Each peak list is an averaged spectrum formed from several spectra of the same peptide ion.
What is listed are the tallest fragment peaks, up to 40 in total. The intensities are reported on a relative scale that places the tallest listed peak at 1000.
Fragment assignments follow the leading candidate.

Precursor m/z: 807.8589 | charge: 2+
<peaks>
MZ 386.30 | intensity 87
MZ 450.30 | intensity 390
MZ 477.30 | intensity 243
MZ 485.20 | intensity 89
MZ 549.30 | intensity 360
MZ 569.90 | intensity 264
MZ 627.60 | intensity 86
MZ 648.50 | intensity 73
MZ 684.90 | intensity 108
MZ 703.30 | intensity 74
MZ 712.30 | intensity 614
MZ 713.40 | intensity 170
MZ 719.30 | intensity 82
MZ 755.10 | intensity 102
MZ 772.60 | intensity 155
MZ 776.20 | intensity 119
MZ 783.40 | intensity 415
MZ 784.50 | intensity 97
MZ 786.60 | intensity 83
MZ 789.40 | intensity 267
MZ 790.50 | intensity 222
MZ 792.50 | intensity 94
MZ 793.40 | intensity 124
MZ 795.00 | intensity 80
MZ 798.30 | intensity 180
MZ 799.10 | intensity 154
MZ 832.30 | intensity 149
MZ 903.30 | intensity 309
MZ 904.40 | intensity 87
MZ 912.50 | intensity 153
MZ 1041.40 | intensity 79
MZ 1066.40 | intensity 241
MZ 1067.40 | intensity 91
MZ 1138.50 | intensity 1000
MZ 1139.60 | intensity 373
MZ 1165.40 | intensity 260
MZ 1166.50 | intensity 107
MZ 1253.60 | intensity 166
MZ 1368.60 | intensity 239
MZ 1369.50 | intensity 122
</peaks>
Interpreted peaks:
450.30: y3
549.30: y4
712.30: y5
783.40: y6
912.50: y7
1041.40: y8
1138.50: y9
569.90: y9 2+
1253.60: y10
627.60: y10 2+
1368.60: y11
684.90: y11 2+
477.30: b4
703.30: b6
832.30: b7
903.30: b8
1066.40: b9
1165.40: b10
713.40: y5 M+1
784.50: y6 M+1
904.40: b8 M+1
1067.40: b9 M+1
1139.60: y9 M+1
1166.50: b10 M+1
1369.50: y11 M+1
Peptide candidates:
#1 FVDDPEEAYVM[Oxidation]QR - confident, 99%
Modified residues: oxidation on M11 | Elemental formula: C70H103N17O25S | Cleavages seen: 9 of 12 | Protein match: Ubiquinone biosynthesis protein coq4, mitochondrial (coq4, O94453)

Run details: Biological source: Schizosaccharomyces pombe. Fragmentation = CID. Expect fragment mass errors of up to 0.5 m/z.